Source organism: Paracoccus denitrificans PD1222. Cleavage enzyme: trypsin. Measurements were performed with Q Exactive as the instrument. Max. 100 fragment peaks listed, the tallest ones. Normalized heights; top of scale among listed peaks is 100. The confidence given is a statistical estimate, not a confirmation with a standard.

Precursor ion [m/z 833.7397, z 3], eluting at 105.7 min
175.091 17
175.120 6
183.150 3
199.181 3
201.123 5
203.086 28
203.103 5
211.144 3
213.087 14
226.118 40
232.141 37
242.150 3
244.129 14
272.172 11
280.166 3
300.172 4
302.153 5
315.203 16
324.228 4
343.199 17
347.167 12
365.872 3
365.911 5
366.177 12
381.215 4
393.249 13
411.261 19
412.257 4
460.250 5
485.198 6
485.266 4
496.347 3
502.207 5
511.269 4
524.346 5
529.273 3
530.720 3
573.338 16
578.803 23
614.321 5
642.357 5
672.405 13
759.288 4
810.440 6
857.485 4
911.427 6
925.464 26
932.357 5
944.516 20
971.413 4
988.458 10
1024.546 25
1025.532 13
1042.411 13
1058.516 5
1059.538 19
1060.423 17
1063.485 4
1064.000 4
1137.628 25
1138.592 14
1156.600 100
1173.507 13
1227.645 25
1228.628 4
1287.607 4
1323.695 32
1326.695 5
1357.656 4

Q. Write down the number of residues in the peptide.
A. A total of 23 residues.

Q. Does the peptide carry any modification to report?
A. Yes. Modification(s): carbamidomethylation on C3 and carbamidomethylation on C6.

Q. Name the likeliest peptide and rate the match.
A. TTC[+57.0215]FYC[+57.0215]VAGLVAPDSGQVLIDGR
Confidence in the match: 99%
Lower-ranked matches: none in contention

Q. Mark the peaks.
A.
175.120,y1
203.103,b2
213.087,int. PD
232.141,y2
242.150,int. AGL
347.167,y3
460.250,y4
485.198,int. PDSGQ
573.338,y5
578.803,y11²⁺
614.321,y12²⁺
672.405,y6
857.485,y8
932.357,b7
944.516,y9
1042.411,b9-H2O
1059.538,y10
1060.423,b9
1138.592,y11-H2O
1156.600,y11
1173.507,b10
1227.645,y12
1326.695,y13

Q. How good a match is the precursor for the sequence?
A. The calculated m/z is 833.7384, so the error is +1.6 ppm.

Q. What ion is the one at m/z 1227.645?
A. m/z 1227.645 is assigned as y12, that is, the last 12 residues (APDSGQVLIDGR), charge 1+.

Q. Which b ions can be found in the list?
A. b2, b7, b9 and b10.